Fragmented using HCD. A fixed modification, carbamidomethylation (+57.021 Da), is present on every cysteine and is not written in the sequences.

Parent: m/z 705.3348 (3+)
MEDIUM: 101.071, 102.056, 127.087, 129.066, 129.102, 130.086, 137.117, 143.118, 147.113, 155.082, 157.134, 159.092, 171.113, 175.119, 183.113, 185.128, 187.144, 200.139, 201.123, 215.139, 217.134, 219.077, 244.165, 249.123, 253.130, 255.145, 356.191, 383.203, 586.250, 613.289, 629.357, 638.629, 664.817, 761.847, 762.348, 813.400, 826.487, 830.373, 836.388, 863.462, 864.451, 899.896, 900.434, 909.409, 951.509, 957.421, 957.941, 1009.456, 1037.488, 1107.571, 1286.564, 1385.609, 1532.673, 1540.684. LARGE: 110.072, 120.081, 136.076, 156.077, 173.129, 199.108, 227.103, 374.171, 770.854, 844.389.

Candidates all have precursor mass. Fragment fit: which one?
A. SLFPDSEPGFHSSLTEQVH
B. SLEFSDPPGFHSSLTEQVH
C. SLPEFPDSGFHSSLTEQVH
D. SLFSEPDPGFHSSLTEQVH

C, which is SLPEFPDSGFHSSLTEQVH. Matching the b and y ions to the spectrum gives 9 for A, 9 for B, 13 for C and 9 for D.

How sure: high
Identified fragments: imm Q = 101.071 | imm E = 102.056 | imm H = 110.072 | imm F = 120.081 | y1 = 156.077 | a2 = 173.129 | b2-H2O = 183.113 | internal LT-CO = 187.144 | internal PE-CO = 199.108 | b2 = 201.123 | internal LT = 215.139 | internal PE = 227.103 | y2 = 255.145 | internal PEF = 374.171 | y3 = 383.203 | internal PEFPD = 586.250 | y5 = 613.289 | y17^3 = 638.629 | y12^2 = 664.817 | y14-H2O^2 = 761.847 | y14-NH3^2 = 762.348 | y14^2 = 770.854 | y7 = 813.400 | y15^2 = 844.389 | y16-H2O^2 = 899.896 | y8 = 900.434 | y17^2 = 957.421 | y9 = 1037.488 | y14 = 1540.684